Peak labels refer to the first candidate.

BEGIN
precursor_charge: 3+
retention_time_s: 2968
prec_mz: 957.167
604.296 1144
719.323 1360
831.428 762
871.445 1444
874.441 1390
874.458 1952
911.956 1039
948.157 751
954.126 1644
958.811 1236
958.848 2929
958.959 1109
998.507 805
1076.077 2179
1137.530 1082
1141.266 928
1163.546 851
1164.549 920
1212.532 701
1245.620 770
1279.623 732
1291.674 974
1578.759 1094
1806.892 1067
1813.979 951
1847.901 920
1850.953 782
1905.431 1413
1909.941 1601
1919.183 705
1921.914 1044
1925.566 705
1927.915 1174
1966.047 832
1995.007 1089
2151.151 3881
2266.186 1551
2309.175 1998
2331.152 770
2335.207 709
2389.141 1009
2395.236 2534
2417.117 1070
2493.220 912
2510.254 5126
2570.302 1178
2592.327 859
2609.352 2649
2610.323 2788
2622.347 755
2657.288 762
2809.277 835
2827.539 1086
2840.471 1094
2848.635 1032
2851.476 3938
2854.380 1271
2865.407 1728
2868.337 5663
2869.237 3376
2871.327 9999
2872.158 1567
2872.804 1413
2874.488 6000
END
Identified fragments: y8+ 874.458 | y12+ 1291.674 | y18+ 1966.047 | y20+ 2151.151 | y20++ 1076.077 | y21+ 2266.186 | y22+ 2395.236 | y23+ 2510.254 | y24+ 2609.352 | b5+ 604.296 | b6+ 719.323 | b11+ 1245.620 | b18++ 998.507 | b21+ 2309.175 | b24+ 2622.347 | y23-NH3+ 2493.220 | y24-NH3+ 2592.327
Proposed peptide: FLVDEN(deam)GKLIDSFVSTTKPTDEAITK
Match probability: 85%
Other possibilities: none found
Formula: C128H205N29O45
Monoisotopic mass: 2868.4644 Da
Bonds covered: 11 of 25
Measured neutral mass: 2868.479 Da

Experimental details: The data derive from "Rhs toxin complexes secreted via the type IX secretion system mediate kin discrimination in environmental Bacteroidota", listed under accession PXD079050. The sample comes from Chryseobacterium nematophagum. Conditions of this sample: material: culture supernatant (secreted proteins); time: overnight culture; extract: TCA precipitation. Digestion enzyme: trypsin. Note that the instrument was timsTOF HT.